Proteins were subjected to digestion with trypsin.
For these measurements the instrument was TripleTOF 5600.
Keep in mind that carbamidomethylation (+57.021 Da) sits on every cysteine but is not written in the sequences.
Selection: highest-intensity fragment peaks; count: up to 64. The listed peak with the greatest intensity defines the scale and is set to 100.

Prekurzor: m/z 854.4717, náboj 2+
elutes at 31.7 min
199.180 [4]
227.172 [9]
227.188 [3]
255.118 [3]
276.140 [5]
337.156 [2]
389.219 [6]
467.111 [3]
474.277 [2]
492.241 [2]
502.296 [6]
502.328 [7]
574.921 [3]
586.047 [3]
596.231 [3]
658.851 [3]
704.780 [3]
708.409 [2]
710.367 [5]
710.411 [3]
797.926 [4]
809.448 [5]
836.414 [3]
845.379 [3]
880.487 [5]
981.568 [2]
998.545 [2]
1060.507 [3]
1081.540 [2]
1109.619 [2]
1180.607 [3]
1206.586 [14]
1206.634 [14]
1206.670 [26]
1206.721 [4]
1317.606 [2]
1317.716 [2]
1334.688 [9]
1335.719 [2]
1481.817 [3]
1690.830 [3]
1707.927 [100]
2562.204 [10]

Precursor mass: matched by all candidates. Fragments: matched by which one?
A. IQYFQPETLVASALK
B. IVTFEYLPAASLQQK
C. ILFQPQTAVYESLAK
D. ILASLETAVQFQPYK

ILFQPQTAVYESLAK, choice C. b and y ions matched in the spectrum: 1 for A, 1 for B, 8 for C and 2 for D.

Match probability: 99%
Annotation: 199.180 a2, 227.172 b2, 389.219 int(LFQ), 502.296 b4, 658.851 y12-H2O++, 710.367 y6, 797.926 y14++, 809.448 y7, 880.487 y8, 1206.634 y11, 1334.688 y12, 1707.927 precursor